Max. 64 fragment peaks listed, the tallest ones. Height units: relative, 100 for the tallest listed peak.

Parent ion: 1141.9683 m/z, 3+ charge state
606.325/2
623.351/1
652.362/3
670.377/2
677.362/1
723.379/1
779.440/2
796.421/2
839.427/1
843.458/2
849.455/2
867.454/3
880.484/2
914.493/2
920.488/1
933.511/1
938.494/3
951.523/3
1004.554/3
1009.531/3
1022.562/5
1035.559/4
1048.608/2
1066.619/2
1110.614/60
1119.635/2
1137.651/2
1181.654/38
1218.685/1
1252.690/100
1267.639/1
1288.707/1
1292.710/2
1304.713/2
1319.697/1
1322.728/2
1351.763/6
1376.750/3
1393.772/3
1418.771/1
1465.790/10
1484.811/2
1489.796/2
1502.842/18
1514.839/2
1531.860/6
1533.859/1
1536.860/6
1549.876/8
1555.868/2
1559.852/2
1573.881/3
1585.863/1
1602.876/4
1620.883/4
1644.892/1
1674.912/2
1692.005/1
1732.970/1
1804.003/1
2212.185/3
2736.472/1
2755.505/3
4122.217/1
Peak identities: b6-H2O+ (652.36) | b6+ (670.38) | y9+ (843.46) | y10+ (914.49) | b10-H2O+ (1048.61) | b10+ (1066.62) | y12+ (1110.61) | b11-H2O+ (1119.64) | b11+ (1137.65) | y13+ (1181.65) | y14+ (1252.69) | b13-H2O+ (1304.71) | b13+ (1322.73) | y15+ (1351.76) | b14-NH3+ (1376.75) | b14+ (1393.77) | y16+ (1465.79) | y33-H2O++ (1489.80) | b16-H2O+ (1531.86) | y17+ (1536.86) | b16+ (1549.88) | b17-H2O+ (1602.88) | b17+ (1620.88) | b18-NH3+ (1674.91) | y19+ (1732.97) | y20+ (1804.00) | y25-H2O+ (2212.19) | y31-H2O+ (2736.47)
Proposed sequence: NISLEIPLSVAGQAGVAAPVANVAAPVASAAAEVAPK
ID confidence: good
Mods: none; Formula: C152H255N41O48; Error: +1.7 ppm; Explained intensity: 76%; Bond coverage: 16 of 36; Protein match: D-proline reductase proprotein prdA (prdA, Q17ZY9); Protein's organism: Clostridioides difficile; Neutral mass: 3422.883 Da

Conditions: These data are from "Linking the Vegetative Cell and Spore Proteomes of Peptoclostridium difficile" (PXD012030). The specimen is from Clostridioides difficile 630. Recorded for this sample: strain: 630; method: 15N metabolic labelling; ZIC-HILIC fractionation; nanoLC FT-ICR MS/MS. The digesting enzyme was trypsin.